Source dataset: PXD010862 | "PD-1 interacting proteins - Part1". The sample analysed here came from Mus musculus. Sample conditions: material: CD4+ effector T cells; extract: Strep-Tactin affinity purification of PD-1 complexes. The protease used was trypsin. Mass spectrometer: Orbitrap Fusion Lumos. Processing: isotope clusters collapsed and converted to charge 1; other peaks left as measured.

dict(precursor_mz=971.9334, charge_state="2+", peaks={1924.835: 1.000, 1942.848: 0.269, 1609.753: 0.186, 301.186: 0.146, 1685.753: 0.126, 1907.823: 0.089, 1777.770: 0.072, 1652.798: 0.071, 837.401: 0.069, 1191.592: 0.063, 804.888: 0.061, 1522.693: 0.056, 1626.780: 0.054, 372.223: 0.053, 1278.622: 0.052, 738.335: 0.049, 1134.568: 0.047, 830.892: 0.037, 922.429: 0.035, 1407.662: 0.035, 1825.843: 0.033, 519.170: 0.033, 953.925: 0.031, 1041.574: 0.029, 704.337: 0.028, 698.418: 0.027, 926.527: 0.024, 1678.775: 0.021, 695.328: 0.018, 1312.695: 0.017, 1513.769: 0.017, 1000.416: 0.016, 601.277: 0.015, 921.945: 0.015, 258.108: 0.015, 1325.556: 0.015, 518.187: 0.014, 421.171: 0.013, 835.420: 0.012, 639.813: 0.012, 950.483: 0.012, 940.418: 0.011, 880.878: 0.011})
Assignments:
mz,ion
601.277,y(4)
738.335,y(5)
837.401,y(6)
950.483,y(7)
1134.568,y(9)
1191.592,y(10)
1278.622,y(11)
639.813,y(11)^2
1407.662,y(12)
704.337,y(12)^2
1522.693,y(13)
1685.753,y(14)
258.108,b(2)
421.171,b(3)
1626.780,b(14)
1777.770,b(15)
695.328,y(12)-H2O^2
518.187,b(4)-H2O
519.170,b(4)-NH3
1325.556,b(12)-NH3
1609.753,b(14)-NH3
804.888,b(14)-H2O^2
880.878,b(15)-NH3^2
1942.848,parent
Best match: QEYDESGPSIVHRKC[Trioxidation]F
Posterior probability: 90%
Theoretical neutral mass: 1941.8527 Da
Precursor mass error: -0.2 ppm
Share of listed intensity explained: 44%
Neutral mass: 1941.852 Da
Order not fixed by the main ion series: Q1-E2, P8-S9, R13-K14